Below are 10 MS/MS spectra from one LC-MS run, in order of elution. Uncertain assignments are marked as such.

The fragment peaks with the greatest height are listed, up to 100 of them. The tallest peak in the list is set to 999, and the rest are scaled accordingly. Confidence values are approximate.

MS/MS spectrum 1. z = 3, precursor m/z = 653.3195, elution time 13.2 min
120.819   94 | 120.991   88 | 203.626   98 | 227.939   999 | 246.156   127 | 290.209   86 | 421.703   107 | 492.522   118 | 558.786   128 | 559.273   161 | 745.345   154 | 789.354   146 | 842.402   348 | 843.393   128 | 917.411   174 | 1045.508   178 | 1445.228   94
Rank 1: R(me)VEC(cam)TEQKAPPASEDAR, 20%; else RVE(me)C(cam)TEQKAPPASEDAR, 10%; else RVEC(cam)TE(me)QKAPPASEDAR, 5%
Neutral mass: 1956.937 Da
Fragment assignments (first sequence):
y2: 246.156
y7: 745.345
y8: 842.402
y8^2: 421.703
b4: 559.273
b6: 789.354
b7: 917.411
b8: 1045.508
b9^2: 558.786

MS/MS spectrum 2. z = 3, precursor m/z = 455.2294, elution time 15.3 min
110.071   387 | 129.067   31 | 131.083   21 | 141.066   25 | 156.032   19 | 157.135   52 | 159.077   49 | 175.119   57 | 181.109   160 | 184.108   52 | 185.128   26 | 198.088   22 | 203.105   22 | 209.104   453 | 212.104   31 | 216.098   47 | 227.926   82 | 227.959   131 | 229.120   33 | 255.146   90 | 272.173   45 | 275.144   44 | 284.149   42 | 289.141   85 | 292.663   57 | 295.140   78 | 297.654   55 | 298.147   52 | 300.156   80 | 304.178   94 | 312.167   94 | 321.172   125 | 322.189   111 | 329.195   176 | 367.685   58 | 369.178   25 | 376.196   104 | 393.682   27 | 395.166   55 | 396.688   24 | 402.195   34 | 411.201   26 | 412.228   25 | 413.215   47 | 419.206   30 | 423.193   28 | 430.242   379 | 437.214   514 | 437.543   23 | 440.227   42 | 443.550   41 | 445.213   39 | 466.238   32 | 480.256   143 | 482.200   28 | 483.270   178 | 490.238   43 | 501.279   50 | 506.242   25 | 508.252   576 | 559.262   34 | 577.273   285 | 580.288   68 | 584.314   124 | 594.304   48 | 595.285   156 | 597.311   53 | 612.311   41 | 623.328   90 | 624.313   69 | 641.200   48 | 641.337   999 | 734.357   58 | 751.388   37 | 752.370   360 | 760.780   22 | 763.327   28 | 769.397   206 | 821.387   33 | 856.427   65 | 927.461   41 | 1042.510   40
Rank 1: HALDASQGT(-h2o)ATGPR, 85%
Explained intensity: 83% | Neutral mass: 1362.666 Da | Stretches of unproven order: H1-A2
Fragment assignments:
y1: 175.119
y2: 272.173
y3: 329.195
y4: 430.242
y5: 501.279
y6: 584.314
y6^2: 292.663
y7: 641.337
y7^2: 321.172
y8: 769.397
y9: 856.427
y10: 927.461
b2: 209.104
b3: 322.189
b4: 437.214
b5: 508.252
b6: 595.285
b6^2: 298.147
y2-17: 255.146
y3-17: 312.167
y4-18: 412.228
y4-17: 413.215
y5-18: 483.270
y6-17^2: 284.149
y7-18: 623.328
y7-17: 624.313
y8-18: 751.388
y8-17: 752.370
y8-18^2: 376.196
b3-18: 304.178
b4-18: 419.206
b5-18: 490.238
b6-18: 577.273
b6-18^2: 289.141
b8-17: 763.327
b9-18^2: 423.193
a2: 181.109
a5: 480.256
internal-AS-28: 131.083
internal-GT(-h2o): 141.066
internal-AL-28: 157.135
internal-AS: 159.077
internal-AL: 185.128
internal-SQ-18: 198.088
internal-GT(-h2o)A: 212.104
internal-SQ: 216.098
internal-LD: 229.120
internal-ALD: 300.156
imm. H: 110.071

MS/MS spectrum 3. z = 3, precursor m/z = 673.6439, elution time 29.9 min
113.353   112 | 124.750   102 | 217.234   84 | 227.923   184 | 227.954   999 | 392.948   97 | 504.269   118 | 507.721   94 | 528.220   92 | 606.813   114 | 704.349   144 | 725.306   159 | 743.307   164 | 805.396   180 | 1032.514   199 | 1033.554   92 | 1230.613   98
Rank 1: FHQDQSPM(ox)GGLTAEDIEK, 85%
Explained intensity: 35% | Neutral mass: 2017.910 Da | Stretches of unproven order: F1-D4, Q5-S6, P7-M8, G9-L11, A13-E14, D15-K18
Fragment assignments:
y4: 504.269
y6: 704.349
y7: 805.396
y10: 1032.514
b4: 528.220
b6: 743.307
b6-18: 725.306

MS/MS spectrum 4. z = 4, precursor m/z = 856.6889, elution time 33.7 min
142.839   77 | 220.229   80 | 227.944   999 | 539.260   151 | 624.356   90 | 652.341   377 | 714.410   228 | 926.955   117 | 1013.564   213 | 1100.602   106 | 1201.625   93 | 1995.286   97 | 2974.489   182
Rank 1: AASHTAIPQEM(ox)VSQQKQEQLTSPTTPAQLASK selected as M+1, 55%
Neutral mass: 3422.726 Da (M+1 peak)
Fragment assignments:
y7: 714.410
y10: 1013.564
y11: 1100.602
y12: 1201.625
b6: 539.260
b7: 652.341

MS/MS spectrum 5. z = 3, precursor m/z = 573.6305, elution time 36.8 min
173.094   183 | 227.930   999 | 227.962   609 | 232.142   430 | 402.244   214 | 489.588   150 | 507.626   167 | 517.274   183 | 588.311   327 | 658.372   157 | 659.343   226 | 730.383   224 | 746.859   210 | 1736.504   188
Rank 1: TATEIVVQM(ox)AAAN(deam)GIGR, 90%
Explained intensity: 42% | Neutral mass: 1717.870 Da | Stretches of unproven order: T1-A2, T3-M9, G14-I15, G16-R17
Fragment assignments:
y2: 232.142
y4: 402.244
y5: 517.274
y6: 588.311
y7: 659.343
y8: 730.383
b2: 173.094

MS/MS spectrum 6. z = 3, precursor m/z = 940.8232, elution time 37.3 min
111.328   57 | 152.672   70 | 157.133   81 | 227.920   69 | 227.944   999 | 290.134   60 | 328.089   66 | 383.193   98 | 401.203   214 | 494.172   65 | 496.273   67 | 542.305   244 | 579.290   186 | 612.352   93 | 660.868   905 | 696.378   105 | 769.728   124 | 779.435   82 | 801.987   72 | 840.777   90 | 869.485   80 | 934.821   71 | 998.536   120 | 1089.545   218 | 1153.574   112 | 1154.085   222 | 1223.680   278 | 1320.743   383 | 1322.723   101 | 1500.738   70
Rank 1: ALDTLKGEEEAAAEAPPKEEVVPGNVR selected as M+1, 90%
Explained intensity: 66% | Neutral mass: 2819.448 Da (M+1 peak) | Stretches of unproven order: A1-D3, G7-A11, A12-E14, P17-K18, E20-V22, P23-R27
Fragment assignments:
y5: 542.305
y8: 869.485
y9: 998.536
y11: 1223.680
y11^2: 612.352
y12: 1320.743
y12^2: 660.868
y13^2: 696.378
y21^2: 1089.545
y22^2: 1153.574
y24^3: 840.777
b4: 401.203
b11^2: 579.290
b4-18: 383.193
b5-18: 496.273
a2: 157.133
prec-17^3: 934.821
y22^2 isotope: 1154.085

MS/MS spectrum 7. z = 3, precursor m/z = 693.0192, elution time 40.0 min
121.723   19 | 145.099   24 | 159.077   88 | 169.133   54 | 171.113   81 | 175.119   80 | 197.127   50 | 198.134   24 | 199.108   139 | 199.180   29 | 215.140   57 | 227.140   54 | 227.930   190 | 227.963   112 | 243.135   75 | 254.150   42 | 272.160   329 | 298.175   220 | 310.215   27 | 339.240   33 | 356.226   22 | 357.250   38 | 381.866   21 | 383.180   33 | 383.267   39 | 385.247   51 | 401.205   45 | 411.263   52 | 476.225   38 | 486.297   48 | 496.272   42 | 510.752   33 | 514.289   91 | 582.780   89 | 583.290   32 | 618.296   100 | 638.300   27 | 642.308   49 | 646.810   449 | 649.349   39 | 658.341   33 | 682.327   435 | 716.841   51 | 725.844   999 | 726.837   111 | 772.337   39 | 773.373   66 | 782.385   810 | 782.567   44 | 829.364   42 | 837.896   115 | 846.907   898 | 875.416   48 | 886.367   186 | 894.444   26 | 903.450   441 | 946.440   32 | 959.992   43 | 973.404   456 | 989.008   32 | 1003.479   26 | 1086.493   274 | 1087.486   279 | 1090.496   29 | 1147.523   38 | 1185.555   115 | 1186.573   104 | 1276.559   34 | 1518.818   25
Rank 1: TGLLELSAGAGSGAGGERW(kyn)QR, 85%
Explained intensity: 65% | Protein: Alpha-1-syntrophin (Snta1, G5BPU9) | Protein's organism: Heterocephalus glaber | Neutral mass: 2076.036 Da | Stretches of unproven order: T1-G2, G11-S12, G13-E17, R18-Q20
Fragment assignments:
y1: 175.119
y4: 649.349
y9^2: 510.752
y11^2: 582.780
y12^2: 618.296
y13^2: 646.810
y14^2: 682.327
y15^2: 725.844
y16^2: 782.385
y17^2: 846.907
y18^2: 903.450
y19^2: 959.992
b2: 159.077
b3: 272.160
b4: 385.247
b5: 514.289
y3-17: 476.225
y7-17: 875.416
y9-17: 1003.479
y10-17: 1090.496
y11-17: 1147.523
y13-17^2: 638.300
y15-18^2: 716.841
y17-18^2: 837.896
y18-18^2: 894.444
b3-18: 254.150
b5-18: 496.272
a4: 357.250
a5: 486.297
internal-GL: 171.113
internal-LE-28: 215.140
internal-LE: 243.135
internal-ELSA: 401.205

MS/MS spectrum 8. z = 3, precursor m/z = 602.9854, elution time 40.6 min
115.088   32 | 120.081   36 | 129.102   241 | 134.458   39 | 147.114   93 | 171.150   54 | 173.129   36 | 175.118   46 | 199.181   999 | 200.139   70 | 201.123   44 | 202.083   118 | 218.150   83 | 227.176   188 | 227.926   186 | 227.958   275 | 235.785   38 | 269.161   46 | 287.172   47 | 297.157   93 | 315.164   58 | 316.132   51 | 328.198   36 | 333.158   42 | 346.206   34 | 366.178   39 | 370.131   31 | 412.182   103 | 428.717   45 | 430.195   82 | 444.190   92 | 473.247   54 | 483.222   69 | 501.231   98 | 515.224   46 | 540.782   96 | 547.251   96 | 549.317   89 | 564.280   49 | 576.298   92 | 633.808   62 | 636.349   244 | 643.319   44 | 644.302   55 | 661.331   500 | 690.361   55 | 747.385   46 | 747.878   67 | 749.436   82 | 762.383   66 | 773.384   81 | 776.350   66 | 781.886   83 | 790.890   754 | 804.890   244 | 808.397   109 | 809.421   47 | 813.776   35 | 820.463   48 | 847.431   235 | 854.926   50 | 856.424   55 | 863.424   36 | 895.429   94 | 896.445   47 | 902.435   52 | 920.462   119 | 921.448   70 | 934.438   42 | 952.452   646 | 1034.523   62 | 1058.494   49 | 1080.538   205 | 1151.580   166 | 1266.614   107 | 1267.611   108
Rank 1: IIGGSLDAKGSFPW(diox)QAK, 90%
Explained intensity: 65% | Neutral mass: 1805.934 Da | Stretches of unproven order: G4-S5
Fragment assignments:
y1: 147.114
y2: 218.150
y3: 346.206
y4: 564.280
y5: 661.331
y6: 808.397
y7: 895.429
y8: 952.452
y9: 1080.538
y9^2: 540.782
y10: 1151.580
y10^2: 576.298
y11: 1266.614
y11^2: 633.808
y12^2: 690.361
y14^2: 762.383
y15^2: 790.890
y16^2: 847.431
b2: 227.176
y1-18: 129.102
y2-18: 200.139
y2-17: 201.123
y3-18: 328.198
y4-17: 547.251
y5-17: 644.302
y8-18: 934.438
y15-18^2: 781.886
a2: 199.181
internal-GGS: 202.083
internal-DAK: 315.164
internal-PW(diox): 316.132
internal-PW(diox)Q: 444.190
internal-PW(diox)QA: 515.224
imm. F: 120.081
y11 isotope: 1267.611

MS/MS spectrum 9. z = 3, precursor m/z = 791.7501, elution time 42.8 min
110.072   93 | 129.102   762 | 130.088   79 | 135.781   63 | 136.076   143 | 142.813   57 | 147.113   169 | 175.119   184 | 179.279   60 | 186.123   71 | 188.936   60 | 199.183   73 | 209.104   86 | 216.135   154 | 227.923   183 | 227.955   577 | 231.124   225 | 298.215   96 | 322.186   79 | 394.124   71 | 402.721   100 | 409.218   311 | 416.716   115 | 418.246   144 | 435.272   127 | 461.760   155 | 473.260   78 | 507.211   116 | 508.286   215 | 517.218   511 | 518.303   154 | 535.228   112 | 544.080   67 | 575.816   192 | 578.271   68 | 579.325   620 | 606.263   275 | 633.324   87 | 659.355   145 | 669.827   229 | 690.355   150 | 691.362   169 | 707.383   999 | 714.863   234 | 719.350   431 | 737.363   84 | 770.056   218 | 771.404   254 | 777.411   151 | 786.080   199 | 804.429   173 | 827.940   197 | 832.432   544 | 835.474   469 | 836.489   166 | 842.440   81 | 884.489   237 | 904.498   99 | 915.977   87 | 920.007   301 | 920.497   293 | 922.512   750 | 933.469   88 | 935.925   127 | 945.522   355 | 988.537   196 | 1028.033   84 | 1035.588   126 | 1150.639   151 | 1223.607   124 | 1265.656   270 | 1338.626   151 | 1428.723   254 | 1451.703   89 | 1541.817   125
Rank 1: DN(-nh3)GKHALIIYDDLSKQAVAYR, 70%
Neutral mass: 2372.228 Da
Fragment assignments:
y1: 175.119
y3: 409.218
y4: 508.286
y5: 579.325
y6: 707.383
y7: 835.474
y7^2: 418.246
y8: 922.512
y8^2: 461.760
y9: 1035.588
y9^2: 518.303
y10: 1150.639
y10^2: 575.816
y11: 1265.656
y11^2: 633.324
y12: 1428.723
y12^2: 714.863
y13: 1541.817
y13^2: 771.404
y14^2: 827.940
y15^2: 884.489
y16^2: 920.007
y17^2: 988.537
b5: 535.228
b6: 606.263
b7: 719.350
b8: 832.432
b8^2: 416.716
b9: 945.522
b9^2: 473.260
b11: 1223.607
b12: 1338.626
b12^2: 669.827
b13: 1451.703
b17^2: 933.469
y6-17: 690.355
y8-18: 904.498
b5-18: 517.218
a6: 578.271
prec-17^3: 786.080
internal-GK: 186.123
internal-HA: 209.104
internal-SK: 216.135
internal-ALI: 298.215
internal-HAL: 322.186
internal-YDD: 394.124
internal-HALI: 435.272
internal-IYDD: 507.211
imm. H: 110.072
imm. Y: 136.076

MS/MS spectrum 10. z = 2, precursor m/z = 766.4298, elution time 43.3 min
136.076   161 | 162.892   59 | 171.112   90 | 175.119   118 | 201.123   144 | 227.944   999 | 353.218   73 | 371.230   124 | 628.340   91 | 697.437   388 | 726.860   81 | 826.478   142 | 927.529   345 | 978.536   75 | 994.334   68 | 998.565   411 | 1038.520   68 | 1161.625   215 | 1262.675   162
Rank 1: GLVTYATEPNVLVR, 99%
Explained intensity: 62% | Neutral mass: 1530.845 Da | Stretches of unproven order: G1-L2, P9-V13
Fragment assignments:
y1: 175.119
y6: 697.437
y7: 826.478
y8: 927.529
y9: 998.565
y10: 1161.625
y11: 1262.675
b2: 171.112
b4: 371.230
b4-18: 353.218
internal-VT: 201.123
imm. Y: 136.076

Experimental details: The study covers Mus musculus and Heterocephalus glaber. The study asks how naked mole-rat hearts handle glycogen under anoxia and whether amylase protein is present in naked mole-rat and mouse organs. Heart, liver and brain homogenates from both species were separated by SDS-PAGE, and bands in the expected amylase size ranges were excised and analysed by proteomics to verify amylase. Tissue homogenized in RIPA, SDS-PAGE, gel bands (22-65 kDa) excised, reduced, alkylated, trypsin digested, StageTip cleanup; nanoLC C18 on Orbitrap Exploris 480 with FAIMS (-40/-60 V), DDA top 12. Recorded for this sample: extract: in-gel tryptic digest. Proteins were digested with trypsin. Setup: Orbitrap Exploris 480, HCD.